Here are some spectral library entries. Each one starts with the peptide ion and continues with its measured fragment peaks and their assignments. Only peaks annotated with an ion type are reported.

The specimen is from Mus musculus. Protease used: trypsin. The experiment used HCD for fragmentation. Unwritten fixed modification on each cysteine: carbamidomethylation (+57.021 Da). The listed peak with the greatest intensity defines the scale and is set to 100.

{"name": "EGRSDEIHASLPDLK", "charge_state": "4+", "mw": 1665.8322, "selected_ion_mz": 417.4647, "m_z": [110.072,260.197,129.102,147.113,453.706,213.087,769.346,130.086,472.275,656.263,236.642,375.223,532.741,527.219,201.123,489.726,489.226,326.170,787.363,462.711,102.055,242.186,209.103,185.092,229.118,674.272,412.192,498.233,251.150,173.129,325.161,541.743,181.108,159.076], "y": [100,44,42,42,39,38,33,29,21,20,18,17,17,13,13,10,10,10,10,8,8,6,5,5,5,3,3,3,3,2,2,2,2,2], "ann": ["Imm-H","y2","y1-H2O","y1","b8-H2O^2","internal PD","b7-H2O","y1-NH3","y4","b6-H2O","y4^2","y3","b10-H2O^2","b5-H2O","internal SL","b9-H2O^2+i","b9-H2O^2","internal LPD","b7","b8^2","a1","y2-H2O","internal HA","internal PD-CO","internal DL","b6","b4-H2O","b9^2","internal IH","internal SL-CO","b3-H2O","b10^2","internal HA-CO","a2"]}
Confidence in the match: high, 99%